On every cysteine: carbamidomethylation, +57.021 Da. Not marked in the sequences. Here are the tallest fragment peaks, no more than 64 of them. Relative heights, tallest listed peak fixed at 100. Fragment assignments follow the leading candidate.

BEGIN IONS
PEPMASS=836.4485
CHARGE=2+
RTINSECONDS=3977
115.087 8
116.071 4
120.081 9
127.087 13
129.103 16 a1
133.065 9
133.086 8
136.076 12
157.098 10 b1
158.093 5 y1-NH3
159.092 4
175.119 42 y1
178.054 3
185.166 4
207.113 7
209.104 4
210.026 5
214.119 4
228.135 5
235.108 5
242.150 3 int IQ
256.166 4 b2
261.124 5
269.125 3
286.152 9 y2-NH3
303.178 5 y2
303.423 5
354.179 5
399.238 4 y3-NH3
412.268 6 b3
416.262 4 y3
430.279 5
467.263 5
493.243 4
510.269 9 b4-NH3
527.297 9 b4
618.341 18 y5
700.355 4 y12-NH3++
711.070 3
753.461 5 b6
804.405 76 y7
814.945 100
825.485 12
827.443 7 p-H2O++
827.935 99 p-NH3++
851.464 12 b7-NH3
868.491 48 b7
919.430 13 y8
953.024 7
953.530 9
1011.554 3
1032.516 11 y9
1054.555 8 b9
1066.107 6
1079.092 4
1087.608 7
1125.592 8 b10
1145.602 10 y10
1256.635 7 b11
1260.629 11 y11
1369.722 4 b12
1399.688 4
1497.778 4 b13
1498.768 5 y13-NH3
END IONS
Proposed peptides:
#1 (carb)-LVRDLLDGEAMIQR, 0.85
#2 other, 0.15
Molecular formula: C70H122N22O23S
Error: +3.0 ppm
Bonds covered: 12 of 13
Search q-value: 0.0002
Protein match: Uncharacterized protein (NITINOP_2115, A0A0S4KTI3)
Protein positions: 142-155
Taxon: Candidatus Nitrospira
Measured neutral mass: 1670.882 Da

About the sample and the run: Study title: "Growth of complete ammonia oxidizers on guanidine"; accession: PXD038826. The specimen is from Candidatus Nitrospira inopinata. The proteins had been digested by trypsin. Mass spectrometer Q Exactive HF, fragmentation HCD.